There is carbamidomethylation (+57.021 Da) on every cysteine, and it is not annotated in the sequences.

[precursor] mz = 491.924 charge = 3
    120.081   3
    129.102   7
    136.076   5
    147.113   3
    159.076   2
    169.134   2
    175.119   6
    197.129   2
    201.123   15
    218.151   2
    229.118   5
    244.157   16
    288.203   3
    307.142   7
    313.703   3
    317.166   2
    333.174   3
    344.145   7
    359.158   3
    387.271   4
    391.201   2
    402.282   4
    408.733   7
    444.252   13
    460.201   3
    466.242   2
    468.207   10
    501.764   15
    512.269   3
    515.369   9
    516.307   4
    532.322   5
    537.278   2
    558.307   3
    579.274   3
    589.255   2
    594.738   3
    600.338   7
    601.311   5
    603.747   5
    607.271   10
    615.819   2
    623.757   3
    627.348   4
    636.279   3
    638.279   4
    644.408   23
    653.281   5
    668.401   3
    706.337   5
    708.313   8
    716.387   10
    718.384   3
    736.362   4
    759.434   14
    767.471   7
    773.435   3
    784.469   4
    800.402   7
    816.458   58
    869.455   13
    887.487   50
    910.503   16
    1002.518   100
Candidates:
1. SGVDIDAGDELVKR	near certain
Calculated mass: 1472.7471 Da | From protein: Phosphoribosylformylglycinamidine cyclo-ligase (PPAR00522_LOCUS17058, A0A7S0VJZ2) | Location: 46-59
Peak labels:
m/z 175.119: y1
m/z 402.282: y3
m/z 515.369: y4
m/z 644.408: y5
m/z 759.434: y6
m/z 816.458: y7
m/z 408.733: y7^2
m/z 887.487: y8
m/z 444.252: y8^2
m/z 1002.518: y9
m/z 501.764: y9^2
m/z 558.307: y10^2
m/z 615.819: y11^2
m/z 359.158: b4
m/z 313.703: y5-H2O^2
m/z 201.123: DI-CO internal
m/z 229.118: DI internal
m/z 344.145: DID internal

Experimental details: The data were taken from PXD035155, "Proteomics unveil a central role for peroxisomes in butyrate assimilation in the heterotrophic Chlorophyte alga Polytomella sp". Organism(s): Polytomella sp. SAG 198.80. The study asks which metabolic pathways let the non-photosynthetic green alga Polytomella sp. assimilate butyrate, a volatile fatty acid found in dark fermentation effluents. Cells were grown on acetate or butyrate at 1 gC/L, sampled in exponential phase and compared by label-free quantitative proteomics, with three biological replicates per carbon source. Sample details: strain: SAG 198.80; material: cells; medium: HBP medium with butyrate (1 gC/L); time: exponential growth phase. The digesting enzyme was trypsin. The mass spectrometer used for acquisition was Q Exactive HF.